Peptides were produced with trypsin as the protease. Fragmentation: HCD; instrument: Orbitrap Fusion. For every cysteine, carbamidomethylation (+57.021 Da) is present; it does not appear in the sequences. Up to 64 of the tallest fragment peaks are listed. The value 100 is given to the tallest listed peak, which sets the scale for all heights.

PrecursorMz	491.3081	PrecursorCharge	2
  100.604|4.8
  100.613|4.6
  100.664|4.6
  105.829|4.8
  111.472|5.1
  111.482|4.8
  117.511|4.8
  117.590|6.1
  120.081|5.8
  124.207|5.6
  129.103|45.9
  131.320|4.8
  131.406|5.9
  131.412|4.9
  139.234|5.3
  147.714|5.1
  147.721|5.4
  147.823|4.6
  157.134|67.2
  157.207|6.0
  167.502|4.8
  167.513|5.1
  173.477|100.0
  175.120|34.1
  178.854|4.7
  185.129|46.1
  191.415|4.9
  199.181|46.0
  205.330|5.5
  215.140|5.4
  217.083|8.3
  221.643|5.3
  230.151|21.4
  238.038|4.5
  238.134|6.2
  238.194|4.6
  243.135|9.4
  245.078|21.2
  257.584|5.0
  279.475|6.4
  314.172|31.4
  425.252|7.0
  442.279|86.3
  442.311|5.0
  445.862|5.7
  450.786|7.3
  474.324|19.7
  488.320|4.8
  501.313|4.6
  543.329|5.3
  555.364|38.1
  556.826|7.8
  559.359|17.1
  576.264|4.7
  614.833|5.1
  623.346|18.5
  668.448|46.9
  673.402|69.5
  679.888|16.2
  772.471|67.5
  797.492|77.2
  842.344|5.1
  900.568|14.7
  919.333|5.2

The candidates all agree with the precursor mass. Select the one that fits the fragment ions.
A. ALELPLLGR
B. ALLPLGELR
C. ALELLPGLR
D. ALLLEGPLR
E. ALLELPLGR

Answer: C

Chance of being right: 99%
Peak labels: 157.13 (a(2)) | 175.12 (y(1)) | 185.13 (b(2)) | 221.64 (y(4)++) | 314.17 (b(3)) | 425.25 (y(4)-NH3) | 442.28 (y(4)) | 555.36 (y(5)) | 668.45 (y(6)) | 797.49 (y(7))
Apparently also in the isolation window: LLDETKVNASLIR/3 at m/z 491.29, with 488.32 (y(4)) | 559.36 (y(5)) | 673.40 (y(6)) | 772.47 (y(7)) | 900.57 (y(8))